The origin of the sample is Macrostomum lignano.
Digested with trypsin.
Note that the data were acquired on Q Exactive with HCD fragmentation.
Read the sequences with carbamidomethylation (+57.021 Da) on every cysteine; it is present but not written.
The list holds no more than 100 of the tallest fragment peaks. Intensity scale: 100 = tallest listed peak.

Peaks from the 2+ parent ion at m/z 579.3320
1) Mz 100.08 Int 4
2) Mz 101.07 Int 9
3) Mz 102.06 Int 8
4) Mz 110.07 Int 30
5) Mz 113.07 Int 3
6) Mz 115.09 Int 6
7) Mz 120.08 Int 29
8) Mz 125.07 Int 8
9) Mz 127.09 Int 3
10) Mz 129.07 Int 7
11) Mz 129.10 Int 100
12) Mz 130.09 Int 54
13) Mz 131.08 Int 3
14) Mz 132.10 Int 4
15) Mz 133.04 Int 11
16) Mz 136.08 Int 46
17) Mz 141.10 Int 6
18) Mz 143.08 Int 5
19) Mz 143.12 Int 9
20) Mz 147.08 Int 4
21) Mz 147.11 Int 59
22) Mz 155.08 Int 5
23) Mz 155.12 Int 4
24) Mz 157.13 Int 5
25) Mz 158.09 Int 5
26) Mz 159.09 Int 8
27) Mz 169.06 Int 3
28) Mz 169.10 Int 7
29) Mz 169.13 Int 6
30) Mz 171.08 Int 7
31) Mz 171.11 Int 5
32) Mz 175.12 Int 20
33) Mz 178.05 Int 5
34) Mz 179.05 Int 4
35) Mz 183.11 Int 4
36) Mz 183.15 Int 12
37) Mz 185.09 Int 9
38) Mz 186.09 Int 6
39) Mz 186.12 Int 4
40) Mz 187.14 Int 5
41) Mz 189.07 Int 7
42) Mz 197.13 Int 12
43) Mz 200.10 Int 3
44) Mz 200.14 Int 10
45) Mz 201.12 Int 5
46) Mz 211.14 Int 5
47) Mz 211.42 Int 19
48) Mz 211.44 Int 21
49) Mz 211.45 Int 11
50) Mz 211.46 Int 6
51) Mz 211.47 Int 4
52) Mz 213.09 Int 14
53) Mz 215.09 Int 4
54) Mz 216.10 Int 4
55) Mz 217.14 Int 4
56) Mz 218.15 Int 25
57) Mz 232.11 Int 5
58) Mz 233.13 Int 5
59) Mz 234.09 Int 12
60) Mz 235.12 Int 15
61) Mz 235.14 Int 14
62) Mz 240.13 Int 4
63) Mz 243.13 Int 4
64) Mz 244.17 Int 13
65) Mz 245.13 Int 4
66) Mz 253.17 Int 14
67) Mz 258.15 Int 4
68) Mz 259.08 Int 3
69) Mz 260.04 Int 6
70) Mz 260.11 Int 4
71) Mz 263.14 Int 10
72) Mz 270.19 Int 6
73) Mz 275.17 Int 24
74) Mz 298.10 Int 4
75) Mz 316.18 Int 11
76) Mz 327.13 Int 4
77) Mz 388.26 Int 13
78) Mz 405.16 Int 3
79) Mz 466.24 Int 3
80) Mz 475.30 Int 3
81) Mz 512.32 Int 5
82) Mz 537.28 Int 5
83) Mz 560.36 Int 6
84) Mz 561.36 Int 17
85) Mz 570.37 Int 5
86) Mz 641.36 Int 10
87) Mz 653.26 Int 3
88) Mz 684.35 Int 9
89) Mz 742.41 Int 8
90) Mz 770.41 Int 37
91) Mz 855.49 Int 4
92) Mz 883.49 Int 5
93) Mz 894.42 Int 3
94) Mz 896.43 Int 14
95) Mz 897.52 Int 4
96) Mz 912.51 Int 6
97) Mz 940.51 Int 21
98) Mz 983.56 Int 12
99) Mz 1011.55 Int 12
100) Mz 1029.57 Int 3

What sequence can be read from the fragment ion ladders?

In neutral form, the 2+ precursor at m/z 579.3320 has a mass of 1156.649 Da.

y-ion series, C-terminus onward, starting at 19.018 (water plus a proton):
y1 147.11: +128.09 = K
y2 218.15: +71.04 = A
y3 275.17: +57.02 = G
y4 388.26: +113.09 = L/I
Going from the last y ion to the whole peptide (MH+): 769.40 = a stretch that the mass alone does not identify

b ladder as read from the N-terminus, with a proton (1.007) as the base:
b2 270.19: +269.18 = maybe L/I + R; order not shown
b4 512.32: +242.13 = maybe E + L/I, or K + N; order not shown
b5 641.36: +129.04 = E
b6 770.41: +129.05 = E
b7 883.49: +113.08 = L/I
b8 940.51: +57.02 = G
b9 1011.55: +71.04 = A
From the last b ion up to MH+ less water: 128.10 = K

Reading, N- to C-terminus: (269.18 Da)(242.13 Da)EELGAK (unresolved stretches are given as masses). L is written for L/I.

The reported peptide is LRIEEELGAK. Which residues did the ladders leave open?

269.18 = LR (calculated 269.185)
242.13 = IE (calculated 242.127)
The whole peptide comes to 1156.645 Da, against 1156.649 measured.

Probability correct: 0.99
What each peak is:
imm(E): 102.06
y1-H2O: 129.10
y1-NH3: 130.09
y1: 147.11
y2-H2O: 200.14
y2-NH3: 201.12
y2: 218.15
b2-NH3: 253.17
y3-NH3: 258.15
b2: 270.19
y3: 275.17
y4: 388.26
b4: 512.32
b5: 641.36
a6: 742.41
b6: 770.41
a7: 855.49
b7: 883.49
a8: 912.51
b8: 940.51
a9: 983.56
b9: 1011.55